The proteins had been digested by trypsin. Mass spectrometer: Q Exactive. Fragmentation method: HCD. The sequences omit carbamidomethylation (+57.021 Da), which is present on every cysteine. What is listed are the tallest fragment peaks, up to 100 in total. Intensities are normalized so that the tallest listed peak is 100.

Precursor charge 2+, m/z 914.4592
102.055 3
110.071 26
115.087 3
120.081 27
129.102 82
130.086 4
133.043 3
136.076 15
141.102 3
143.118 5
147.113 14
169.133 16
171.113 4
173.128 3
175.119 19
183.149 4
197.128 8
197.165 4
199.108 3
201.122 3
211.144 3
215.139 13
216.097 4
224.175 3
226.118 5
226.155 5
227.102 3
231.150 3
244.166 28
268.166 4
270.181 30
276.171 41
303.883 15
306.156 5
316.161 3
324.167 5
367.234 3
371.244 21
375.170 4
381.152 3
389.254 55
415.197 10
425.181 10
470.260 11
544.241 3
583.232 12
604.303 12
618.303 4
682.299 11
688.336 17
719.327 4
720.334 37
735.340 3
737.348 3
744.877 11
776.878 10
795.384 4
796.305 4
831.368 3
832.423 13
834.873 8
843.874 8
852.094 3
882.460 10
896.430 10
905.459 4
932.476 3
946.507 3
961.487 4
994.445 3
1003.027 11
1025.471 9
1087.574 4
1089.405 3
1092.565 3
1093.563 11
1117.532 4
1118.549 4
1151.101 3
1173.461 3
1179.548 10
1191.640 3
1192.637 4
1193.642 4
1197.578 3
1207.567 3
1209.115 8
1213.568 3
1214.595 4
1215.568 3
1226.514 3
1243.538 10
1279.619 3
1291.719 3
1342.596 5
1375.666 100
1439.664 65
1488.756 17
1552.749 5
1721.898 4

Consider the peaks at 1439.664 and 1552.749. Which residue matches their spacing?
A difference of 113.085 is observed; it matches leucine or isoleucine (L/I), residue mass 113.084.

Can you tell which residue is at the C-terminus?
R (arginine).

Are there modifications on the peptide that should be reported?
Yes. The peptide carries the following: dioxidation on W6 and oxidation on M13.

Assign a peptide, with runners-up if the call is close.
FKLPVW[Dioxidation]ETIVCTM[Oxidation]R
Confidence in the match: 90%

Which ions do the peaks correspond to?
imm. E: 102.06
imm. F: 120.08
imm. C(cam): 133.04
y1: 175.12
b2: 276.17
b3-H2O: 371.24
b3: 389.25
internal-PVW[Dioxidation]: 415.20
internal-PVW[Dioxidation]E: 544.24
y4: 583.23
y5-CH4SO: 618.30
y5: 682.30
y11-CH4SO²⁺: 688.34
y11²⁺: 720.33
b12-H2O²⁺: 744.88
y12²⁺: 776.88
y6: 795.38
precursor-CH4SO²⁺: 882.46
y7: 896.43
precursor-H2O²⁺: 905.46
y8: 1025.47
y9-CH4SO: 1179.55
y9-NH3: 1226.51
y9: 1243.54
y11-CH4SO: 1375.67
y11: 1439.66
b12-H2O: 1488.76
y12: 1552.75

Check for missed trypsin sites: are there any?
Number missed: 1, directly after K2.

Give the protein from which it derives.
AH receptor-interacting protein (AIP, O00170), residues 68 to 81.

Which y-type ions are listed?
y1, y4, y5, y6, y7, y8, y9, y11 and y12.

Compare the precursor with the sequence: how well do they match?
The error is -1.1 ppm, given a calculated m/z of 914.4602.